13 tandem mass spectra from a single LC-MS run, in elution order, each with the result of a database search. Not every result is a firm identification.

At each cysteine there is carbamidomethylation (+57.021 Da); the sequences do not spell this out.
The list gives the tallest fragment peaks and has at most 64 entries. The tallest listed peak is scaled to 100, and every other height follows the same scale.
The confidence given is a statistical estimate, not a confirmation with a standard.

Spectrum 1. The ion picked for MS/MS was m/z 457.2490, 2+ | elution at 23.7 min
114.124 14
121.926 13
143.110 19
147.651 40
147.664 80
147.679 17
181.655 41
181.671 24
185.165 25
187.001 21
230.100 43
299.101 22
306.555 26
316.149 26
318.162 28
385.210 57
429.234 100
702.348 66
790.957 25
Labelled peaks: none made
Hits: no reliable match

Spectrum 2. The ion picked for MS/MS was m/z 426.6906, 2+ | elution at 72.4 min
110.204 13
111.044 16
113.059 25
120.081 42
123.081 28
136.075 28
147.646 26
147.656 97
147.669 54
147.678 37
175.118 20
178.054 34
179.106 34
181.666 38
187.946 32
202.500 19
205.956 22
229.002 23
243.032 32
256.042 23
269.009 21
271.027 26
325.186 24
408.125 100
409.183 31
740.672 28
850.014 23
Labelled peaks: none made
Hits: unknown

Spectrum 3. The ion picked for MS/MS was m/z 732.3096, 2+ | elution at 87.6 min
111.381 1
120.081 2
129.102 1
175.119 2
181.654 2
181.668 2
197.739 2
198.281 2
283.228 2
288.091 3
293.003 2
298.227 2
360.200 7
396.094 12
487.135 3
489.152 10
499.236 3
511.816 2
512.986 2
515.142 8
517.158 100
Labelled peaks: none made
Hits: none found

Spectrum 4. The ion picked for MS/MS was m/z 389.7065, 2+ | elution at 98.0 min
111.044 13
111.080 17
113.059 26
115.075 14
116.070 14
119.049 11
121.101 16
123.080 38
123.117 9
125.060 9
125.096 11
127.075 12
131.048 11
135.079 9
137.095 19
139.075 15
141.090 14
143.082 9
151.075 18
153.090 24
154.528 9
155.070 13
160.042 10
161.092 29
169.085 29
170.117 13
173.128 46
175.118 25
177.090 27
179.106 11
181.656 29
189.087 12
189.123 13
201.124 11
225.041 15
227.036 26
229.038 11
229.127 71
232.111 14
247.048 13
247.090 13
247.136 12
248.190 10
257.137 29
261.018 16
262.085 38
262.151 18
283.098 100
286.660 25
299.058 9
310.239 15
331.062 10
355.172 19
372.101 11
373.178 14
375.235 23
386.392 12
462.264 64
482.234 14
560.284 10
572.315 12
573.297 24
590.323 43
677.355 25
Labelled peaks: 161.092 -> a2, 175.118 -> y1, 189.087 -> b2, 262.151 -> y2, 286.660 -> y5-H2O^2+, 375.235 -> y3, 462.264 -> y4, 572.315 -> y5-H2O, 573.297 -> y5-NH3, 590.323 -> y5, 677.355 -> y6
Hits:
* TSQSLSR - 99%
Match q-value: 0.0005
Source protein: Transcriptional regulator Rv0485 (Rv0485, P9WKV1)
Order not fixed by the main ion series: none

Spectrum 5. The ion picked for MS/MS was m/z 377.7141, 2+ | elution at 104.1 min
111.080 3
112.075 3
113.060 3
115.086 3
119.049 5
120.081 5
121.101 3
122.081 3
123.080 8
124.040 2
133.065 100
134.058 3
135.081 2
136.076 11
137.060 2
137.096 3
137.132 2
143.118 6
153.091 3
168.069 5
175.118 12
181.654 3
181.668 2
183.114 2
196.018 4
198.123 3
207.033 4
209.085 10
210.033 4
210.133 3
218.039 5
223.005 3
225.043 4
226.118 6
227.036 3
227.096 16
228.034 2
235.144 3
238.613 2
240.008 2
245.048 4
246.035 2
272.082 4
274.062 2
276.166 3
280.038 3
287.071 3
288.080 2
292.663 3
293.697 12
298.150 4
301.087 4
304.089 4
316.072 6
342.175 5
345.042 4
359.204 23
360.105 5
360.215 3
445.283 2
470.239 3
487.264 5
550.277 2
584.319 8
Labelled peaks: 143.118 -> a2, 175.118 -> y1, 292.663 -> y5^2+, 342.175 -> y3-NH3, 359.204 -> y3, 470.239 -> y4-NH3, 487.264 -> y4, 584.319 -> y5
Hits:
* AVPQPSR - 60%

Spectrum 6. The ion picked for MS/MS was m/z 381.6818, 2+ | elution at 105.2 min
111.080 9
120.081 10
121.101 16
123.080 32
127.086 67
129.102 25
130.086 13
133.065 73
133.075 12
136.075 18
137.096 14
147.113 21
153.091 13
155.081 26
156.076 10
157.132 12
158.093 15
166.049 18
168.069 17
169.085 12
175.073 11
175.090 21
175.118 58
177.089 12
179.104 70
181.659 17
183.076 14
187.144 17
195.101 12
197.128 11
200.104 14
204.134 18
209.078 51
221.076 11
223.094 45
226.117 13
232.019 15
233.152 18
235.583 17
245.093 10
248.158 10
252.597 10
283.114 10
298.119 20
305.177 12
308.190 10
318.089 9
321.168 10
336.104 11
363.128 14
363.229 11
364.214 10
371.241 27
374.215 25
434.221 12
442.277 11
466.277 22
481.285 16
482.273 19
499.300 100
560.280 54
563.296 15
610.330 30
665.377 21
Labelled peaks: 158.093 -> y1-NH3, 175.090 -> a2, 175.118 -> y1, 374.215 -> y3, 560.280 -> y5
Hits:
* AMADQAR - 70%

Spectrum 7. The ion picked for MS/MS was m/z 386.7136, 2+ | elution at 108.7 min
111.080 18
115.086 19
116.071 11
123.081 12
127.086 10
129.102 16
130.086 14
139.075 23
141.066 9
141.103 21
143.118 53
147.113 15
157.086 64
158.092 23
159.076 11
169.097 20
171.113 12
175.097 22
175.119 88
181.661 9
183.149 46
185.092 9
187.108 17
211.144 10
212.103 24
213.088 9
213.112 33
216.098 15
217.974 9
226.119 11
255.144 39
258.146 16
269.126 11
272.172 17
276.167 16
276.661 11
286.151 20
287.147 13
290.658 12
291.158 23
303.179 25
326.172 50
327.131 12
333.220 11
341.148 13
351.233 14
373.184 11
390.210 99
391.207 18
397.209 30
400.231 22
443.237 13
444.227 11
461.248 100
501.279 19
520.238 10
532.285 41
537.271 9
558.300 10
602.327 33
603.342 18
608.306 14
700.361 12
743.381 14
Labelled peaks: none made
Hits: unidentified

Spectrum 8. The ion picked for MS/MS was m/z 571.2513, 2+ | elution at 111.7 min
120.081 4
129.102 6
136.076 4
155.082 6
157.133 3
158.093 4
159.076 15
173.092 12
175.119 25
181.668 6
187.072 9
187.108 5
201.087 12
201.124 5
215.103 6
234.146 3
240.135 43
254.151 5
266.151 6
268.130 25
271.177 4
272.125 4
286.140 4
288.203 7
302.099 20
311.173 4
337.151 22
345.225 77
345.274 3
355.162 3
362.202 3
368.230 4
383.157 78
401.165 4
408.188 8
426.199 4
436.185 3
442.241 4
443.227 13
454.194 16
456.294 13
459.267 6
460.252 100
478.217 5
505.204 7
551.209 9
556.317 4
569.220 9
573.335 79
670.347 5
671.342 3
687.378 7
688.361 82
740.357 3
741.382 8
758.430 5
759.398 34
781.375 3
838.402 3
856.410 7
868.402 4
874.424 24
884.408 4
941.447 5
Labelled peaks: 120.081 -> imm F, 129.102 -> y1-H2O, 159.076 -> b2, 426.199 -> y8-NH3^2+, 478.217 -> y4, 781.375 -> y7, 868.402 -> y8
Hits:
* TGDSGFVSEDK - 90%
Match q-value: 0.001
Source protein: Long-chain-fatty-acid--AMP ligase FadD23 (fadD23, P9WQ47)
Order not fixed by the main ion series: T1-G2, G5-V7, S8-K11

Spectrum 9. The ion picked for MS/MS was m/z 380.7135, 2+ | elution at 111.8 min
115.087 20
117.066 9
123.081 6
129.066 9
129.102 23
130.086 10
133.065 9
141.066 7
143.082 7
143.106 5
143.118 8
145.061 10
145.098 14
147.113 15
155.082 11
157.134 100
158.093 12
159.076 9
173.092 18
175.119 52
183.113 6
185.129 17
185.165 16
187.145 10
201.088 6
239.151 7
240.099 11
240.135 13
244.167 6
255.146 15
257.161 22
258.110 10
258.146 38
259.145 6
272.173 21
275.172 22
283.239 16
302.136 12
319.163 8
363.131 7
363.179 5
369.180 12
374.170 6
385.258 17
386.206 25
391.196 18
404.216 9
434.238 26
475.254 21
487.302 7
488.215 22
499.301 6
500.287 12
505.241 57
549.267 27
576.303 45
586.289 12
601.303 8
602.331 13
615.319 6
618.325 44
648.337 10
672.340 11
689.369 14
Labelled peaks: 129.102 -> y1-H2O, 130.086 -> y1-NH3, 147.113 -> y1, 157.134 -> a2, 185.129 -> b2, 257.161 -> y2-H2O, 258.146 -> y2-NH3, 275.172 -> y2, 302.136 -> int. TAE, 386.206 -> y3-H2O, 404.216 -> y3, 475.254 -> y4, 576.303 -> y5
Hits:
* ALTAEQK - 99%
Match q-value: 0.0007
Source protein: Small ribosomal subunit protein uS15 (rpsO, P9WH55)
Order not fixed by the main ion series: A1-L2

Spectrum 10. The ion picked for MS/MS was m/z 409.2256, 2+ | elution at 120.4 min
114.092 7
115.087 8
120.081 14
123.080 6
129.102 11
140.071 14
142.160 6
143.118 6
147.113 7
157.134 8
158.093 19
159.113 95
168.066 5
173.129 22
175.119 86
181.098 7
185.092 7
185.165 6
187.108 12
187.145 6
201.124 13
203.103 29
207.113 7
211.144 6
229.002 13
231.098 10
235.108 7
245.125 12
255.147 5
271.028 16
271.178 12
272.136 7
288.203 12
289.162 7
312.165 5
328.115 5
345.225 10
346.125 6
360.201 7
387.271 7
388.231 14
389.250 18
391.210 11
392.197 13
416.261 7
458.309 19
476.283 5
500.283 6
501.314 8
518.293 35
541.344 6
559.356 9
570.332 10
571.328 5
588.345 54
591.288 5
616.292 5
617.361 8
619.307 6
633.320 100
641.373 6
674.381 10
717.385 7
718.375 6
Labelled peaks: 143.118 -> a2, 158.093 -> y1-NH3, 175.119 -> y1, 360.201 -> y3, 718.375 -> y6
Hits:
* VAMRNAR - 35%
* LDAELTR - 15%
The evidence is split between these peptides.
Apparently also in the isolation window: GSDTAVIR, 2+, precursor 409.72. Ions: 288.203 -> y2, 387.271 -> y3, 458.309 -> y4, 559.356 -> y5, 674.381 -> y6

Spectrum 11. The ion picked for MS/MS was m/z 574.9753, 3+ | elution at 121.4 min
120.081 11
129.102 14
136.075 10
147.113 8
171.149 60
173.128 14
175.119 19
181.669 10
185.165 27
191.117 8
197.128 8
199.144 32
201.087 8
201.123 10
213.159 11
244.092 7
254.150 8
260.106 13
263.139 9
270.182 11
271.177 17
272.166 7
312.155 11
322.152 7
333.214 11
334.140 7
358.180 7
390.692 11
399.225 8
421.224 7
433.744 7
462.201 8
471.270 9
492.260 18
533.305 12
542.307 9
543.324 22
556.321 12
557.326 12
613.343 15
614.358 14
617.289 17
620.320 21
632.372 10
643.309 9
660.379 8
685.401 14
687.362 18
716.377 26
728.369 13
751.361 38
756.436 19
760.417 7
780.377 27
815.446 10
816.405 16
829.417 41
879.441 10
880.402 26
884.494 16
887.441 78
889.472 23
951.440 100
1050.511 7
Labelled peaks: 175.119 -> y1, 271.177 -> y2-NH3, 272.166 -> y5^2+, 433.744 -> y9-H2O^2+, 543.324 -> y5, 614.358 -> y6, 643.309 -> b7, 685.401 -> y7, 756.436 -> y8, 884.494 -> y9
Hits:
* QLAGGTDPVQAAAPGTIR - 90%
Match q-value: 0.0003
Source protein: Nucleoside diphosphate kinase (ndkA, P9WJH7)
Order not fixed by the main ion series: Q1-D7, P8-V9, P14-I17

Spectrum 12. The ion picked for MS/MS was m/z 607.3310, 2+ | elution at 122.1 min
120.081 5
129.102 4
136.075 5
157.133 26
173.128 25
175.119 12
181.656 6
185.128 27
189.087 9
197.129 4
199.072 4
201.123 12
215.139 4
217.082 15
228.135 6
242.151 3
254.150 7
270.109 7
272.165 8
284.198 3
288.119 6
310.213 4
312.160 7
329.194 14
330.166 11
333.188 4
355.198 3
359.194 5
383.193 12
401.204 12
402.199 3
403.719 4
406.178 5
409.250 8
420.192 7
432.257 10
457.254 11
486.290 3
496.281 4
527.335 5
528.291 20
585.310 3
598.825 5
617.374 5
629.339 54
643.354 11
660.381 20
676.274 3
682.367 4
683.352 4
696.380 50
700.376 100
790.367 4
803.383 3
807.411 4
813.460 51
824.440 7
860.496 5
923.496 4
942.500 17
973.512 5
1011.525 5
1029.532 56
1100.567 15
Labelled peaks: 157.133 -> a2, 175.119 -> y1, 185.128 -> b2, 189.087 -> int. SE-CO, 199.072 -> int. SE-H2O, 217.082 -> int. SE, 254.150 -> b3-H2O, 270.109 -> int. ASE-H2O, 288.119 -> int. ASE, 329.194 -> y3, 330.166 -> int. SEL, 383.193 -> b4-H2O, 401.204 -> b4, 457.254 -> y4, 496.281 -> b5-H2O, 528.291 -> y5, 598.825 -> precursor-NH3^2+, 629.339 -> y6, 682.367 -> y7-H2O, 683.352 -> y7-NH3, 700.376 -> y7, 813.460 -> y8, 942.500 -> b10, 1011.525 -> y10-H2O, 1029.532 -> y10, 1100.567 -> y11
Hits:
* LASELATAQGPR - 99%
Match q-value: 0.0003
Source protein: UDP-N-acetylmuramate--L-alanine ligase (murC, P9WJL7)
Order not fixed by the main ion series: S3-E4

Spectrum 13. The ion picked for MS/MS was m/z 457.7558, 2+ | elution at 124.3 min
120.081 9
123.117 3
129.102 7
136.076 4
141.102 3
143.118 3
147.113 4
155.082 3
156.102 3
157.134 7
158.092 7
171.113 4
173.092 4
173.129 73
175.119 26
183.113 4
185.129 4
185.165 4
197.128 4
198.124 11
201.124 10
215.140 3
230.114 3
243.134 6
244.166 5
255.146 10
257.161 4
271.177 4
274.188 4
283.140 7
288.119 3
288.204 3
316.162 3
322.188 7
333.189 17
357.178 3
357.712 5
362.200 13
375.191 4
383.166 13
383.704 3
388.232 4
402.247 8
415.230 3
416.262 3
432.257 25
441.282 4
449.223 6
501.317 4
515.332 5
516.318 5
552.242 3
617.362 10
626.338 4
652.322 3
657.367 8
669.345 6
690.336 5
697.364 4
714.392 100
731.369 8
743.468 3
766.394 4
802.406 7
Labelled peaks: 158.092 -> y1-NH3, 175.119 -> y1, 415.230 -> y4-NH3, 432.257 -> y4, 652.322 -> b7-NH3, 669.345 -> b7
Hits:
* IQPSGSVAR - 85%
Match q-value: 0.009
Source protein: Transcriptional regulator FurA (furA, P9WN87)
Order not fixed by the main ion series: I1-G5, S6-V7
Apparently also in the isolation window: LADDIAAAR, 2+, precursor 458.25. Ions: 185.129 -> b2, 388.232 -> y4, 501.317 -> y5, 731.369 -> y7, 802.406 -> y8

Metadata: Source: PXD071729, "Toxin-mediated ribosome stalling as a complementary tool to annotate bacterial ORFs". Taxon: Mycobacterium tuberculosis H37Rv. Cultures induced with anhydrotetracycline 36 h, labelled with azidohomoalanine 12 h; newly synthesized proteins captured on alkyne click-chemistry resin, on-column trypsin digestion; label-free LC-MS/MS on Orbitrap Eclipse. Enzymatic digestion was performed using trypsin. The measurements were made on Orbitrap Eclipse.